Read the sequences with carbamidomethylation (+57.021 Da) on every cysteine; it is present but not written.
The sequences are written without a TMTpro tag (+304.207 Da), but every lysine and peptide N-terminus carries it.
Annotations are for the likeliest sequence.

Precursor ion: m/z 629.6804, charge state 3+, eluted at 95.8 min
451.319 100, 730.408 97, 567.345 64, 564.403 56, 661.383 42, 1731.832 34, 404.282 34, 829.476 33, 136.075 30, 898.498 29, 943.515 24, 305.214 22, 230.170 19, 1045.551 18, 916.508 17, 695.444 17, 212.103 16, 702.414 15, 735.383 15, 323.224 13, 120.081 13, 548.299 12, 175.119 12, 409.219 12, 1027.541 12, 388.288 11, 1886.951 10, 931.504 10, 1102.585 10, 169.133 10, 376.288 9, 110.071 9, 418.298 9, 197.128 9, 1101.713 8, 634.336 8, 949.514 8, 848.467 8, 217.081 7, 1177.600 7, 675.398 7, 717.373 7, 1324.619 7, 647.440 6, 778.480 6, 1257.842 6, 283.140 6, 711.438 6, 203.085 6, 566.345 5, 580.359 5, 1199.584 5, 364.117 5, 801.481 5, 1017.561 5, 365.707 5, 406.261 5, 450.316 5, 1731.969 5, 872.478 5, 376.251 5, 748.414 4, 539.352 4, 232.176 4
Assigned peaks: 451.319: y1 +K | 564.403: y2 +L | 695.444: y3 +M | 404.282: b1 +V | 567.345: b2 +Y | 730.408: b3 +Y | 829.476: b4 +V | 916.508: b5 +S | 1045.551: b6 +E | 778.480: y4-CH4SO | 898.498: b5-H2O | 1027.541: b6-H2O | 376.288: a1 | 539.352: a2 | 702.414: a3 | 801.481: a4 | 1017.561: a6 | 217.081: SE internal | 364.117: SEM[Oxidation] internal | 136.075: Y immonium | 305.214: tag ion
Peptide: VYYVSEM[Oxidation]MLK
Probability correct: 70%
Not ruled out: VYYVSEMM[Oxidation]LK, 30%
Species: Mus musculus; Observed mass: 1886.019 Da

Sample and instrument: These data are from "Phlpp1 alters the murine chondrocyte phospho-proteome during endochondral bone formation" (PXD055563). The biological material was derived from Mus musculus. Protein digestion was performed with trypsin. The spectra were recorded on Orbitrap Fusion Lumos.